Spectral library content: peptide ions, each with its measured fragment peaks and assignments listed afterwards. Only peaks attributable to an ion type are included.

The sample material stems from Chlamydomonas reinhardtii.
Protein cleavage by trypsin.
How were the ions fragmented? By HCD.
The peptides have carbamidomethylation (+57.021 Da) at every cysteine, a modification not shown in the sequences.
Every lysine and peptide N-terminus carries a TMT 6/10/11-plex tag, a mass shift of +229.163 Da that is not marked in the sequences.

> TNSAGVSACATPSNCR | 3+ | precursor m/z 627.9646
112.087 280 imm. R-NH3
133.042 147 imm. C(cam)
175.118 572 y1
230.169 639 whole tag
317.141 126 y5(2+)
331.216 108 b1
532.290 257 b3
603.327 380 b4
616.250 119 y5-NH3
633.274 791 y5
660.349 999 b5
731.423 86 a6
734.322 98 y6
759.414 413 b6
805.366 200 y7
828.434 128 b7-H2O
846.447 82 b7
965.389 117 y8
1123.458 84 y10
Probability: 0.99

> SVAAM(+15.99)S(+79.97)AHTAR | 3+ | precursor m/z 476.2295
110.071 640 imm. H
112.087 330 imm. R-NH3
158.092 107 y1-NH3
175.119 613 y1
230.170 672 whole tag
233.629 180 y4-H2O(2+)
242.634 317 y4(2+)
246.155 241 y2
317.201 226 b1
347.203 444 y3
388.275 187 a2
416.271 638 b2
484.262 455 y4
487.307 999 b3
530.346 77 a4
555.300 98 y5
558.344 585 b4
624.317 73 y6-H3PO4
Probability: 0.99

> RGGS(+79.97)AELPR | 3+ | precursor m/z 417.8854
112.087 249 imm. R-NH3
157.107 59 y1-H2O
158.091 223 y1-NH3
175.118 999 y1
193.639 67 b1(2+)
230.169 882 whole tag
250.659 137 b3(2+)
255.143 655 y2-NH3
272.170 602 y2
285.169 364 b4-H3PO4(2+)
320.688 75 b5-H3PO4(2+)
385.208 435 b6-H3PO4(2+)
385.226 314 precursor-H3PO4(3+)
385.253 458 y3
426.265 60 b2-NH3
441.751 152 b7-H3PO4(2+)
483.285 182 b3-NH3
496.285 140 y4-H2O
500.314 173 b3
514.295 236 y4
585.332 60 y5
640.369 49 b5-H3PO4
768.396 57 y8-H3PO4
769.411 317 b6-H3PO4
Probability: 0.99